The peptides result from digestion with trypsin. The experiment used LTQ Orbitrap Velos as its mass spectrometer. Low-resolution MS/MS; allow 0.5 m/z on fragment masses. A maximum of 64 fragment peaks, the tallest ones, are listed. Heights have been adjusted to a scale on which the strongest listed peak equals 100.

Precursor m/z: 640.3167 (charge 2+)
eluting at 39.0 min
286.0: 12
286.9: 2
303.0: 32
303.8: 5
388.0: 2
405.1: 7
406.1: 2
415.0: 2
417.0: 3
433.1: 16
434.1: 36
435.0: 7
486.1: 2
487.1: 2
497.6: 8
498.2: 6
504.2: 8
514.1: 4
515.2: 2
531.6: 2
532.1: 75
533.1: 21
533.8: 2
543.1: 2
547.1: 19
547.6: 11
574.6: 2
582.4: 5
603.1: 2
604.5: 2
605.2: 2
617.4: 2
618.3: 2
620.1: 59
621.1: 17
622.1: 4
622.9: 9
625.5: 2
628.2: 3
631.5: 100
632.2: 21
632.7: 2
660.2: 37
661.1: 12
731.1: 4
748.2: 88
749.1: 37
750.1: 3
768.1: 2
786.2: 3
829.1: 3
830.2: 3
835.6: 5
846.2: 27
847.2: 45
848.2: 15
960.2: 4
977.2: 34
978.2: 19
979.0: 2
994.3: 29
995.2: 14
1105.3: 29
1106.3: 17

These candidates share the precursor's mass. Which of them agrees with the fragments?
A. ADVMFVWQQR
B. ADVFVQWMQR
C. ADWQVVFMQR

Option B, ADVFVQWMQR.

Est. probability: 99%
Ion assignments:
- y2 +QR, 303.0
- y3 +M, 434.1
- y4 +W, 620.1
- y5 +Q, 748.2
- y6 +V, 847.2
- y7 +F, 994.3
- y7(2+), 497.6
- y8(2+) +V, 547.1
- b3 +ADV, 286.0
- b4 +F, 433.1
- b5 +V, 532.1
- b6 +Q, 660.2
- b7 +W, 846.2
- b8 +M, 977.2
- b9 +Q, 1105.3
- y3-17, 417.0
- y4-17, 603.1
- y5-17, 731.1
- b4-18, 415.0
- b5-18, 514.1
- a4, 405.1
- a5, 504.2
- p-18(2+), 631.5
- y3 13C, 435.0
- b5-18 13C, 515.2
- b5 13C, 533.1
- y4 13C, 621.1
- b6 13C, 661.1
- y5 13C, 749.1
- y6 13C, 848.2
- b8 13C, 978.2
- y7 13C, 995.2
- b9 13C, 1106.3